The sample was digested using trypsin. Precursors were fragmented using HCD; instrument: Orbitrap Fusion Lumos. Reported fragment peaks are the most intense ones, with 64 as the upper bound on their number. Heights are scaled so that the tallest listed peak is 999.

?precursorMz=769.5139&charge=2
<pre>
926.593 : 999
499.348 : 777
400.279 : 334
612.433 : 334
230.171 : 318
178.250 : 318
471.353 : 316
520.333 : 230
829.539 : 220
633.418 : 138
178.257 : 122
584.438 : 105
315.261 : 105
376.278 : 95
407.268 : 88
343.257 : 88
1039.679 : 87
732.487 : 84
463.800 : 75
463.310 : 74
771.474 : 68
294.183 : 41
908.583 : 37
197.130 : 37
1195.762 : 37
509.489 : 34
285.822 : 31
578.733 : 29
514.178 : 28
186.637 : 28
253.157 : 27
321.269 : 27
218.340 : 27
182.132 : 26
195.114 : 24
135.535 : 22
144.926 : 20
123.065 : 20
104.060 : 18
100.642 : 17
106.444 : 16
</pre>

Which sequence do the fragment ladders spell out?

Converting the precursor at m/z 769.5139 (2+) to neutral mass gives 1537.013 Da.

The y ions, taken from the C-terminus, build up from water plus a proton (19.018):
y1 376.278: +357.260 = K(+229.16)
y2 463.310: +87.032 = S
y3 520.333: +57.023 = G
y4 633.418: +113.085 = L/I
y5 732.487: +99.069 = V
y6 829.539: +97.052 = P
y7 926.593: +97.054 = P
y8 1039.679: +113.086 = L/I
y? 1195.762: +156.083 = a gap, perhaps R, or G + V
Gap between the last y ion and the whole peptide (MH+): 342.26 = L/I with the terminal +229.16

b series from the N-terminal end, starting value H+ (1.007):
b1 343.257: +342.250 = L/I with the terminal +229.16
b2 400.279: +57.022 = G
b3 499.348: +99.069 = V
b4 612.433: +113.085 = L/I

The peptide in the match is [TMT6plex]-LGVIPPVLGSK[TMT6plex], at 1537.001 Da by calculation. The ladders do not distinguish L from I.

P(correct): 0.99
Explained peaks: internal PP at 195.114, internal PV at 197.130, tag ion at 230.171, internal PPV at 294.183, a1 at 315.261, b1 at 343.257, y1 at 376.278, b2 at 400.279, internal VIPP at 407.268, y2 at 463.310, y7++ at 463.800, a3 at 471.353, b3 at 499.348, y3 at 520.333, a4 at 584.438, b4 at 612.433, y4 at 633.418, y5 at 732.487, y6 at 829.539, y7-H2O at 908.583, y7 at 926.593, y8 at 1039.679, y10 at 1195.762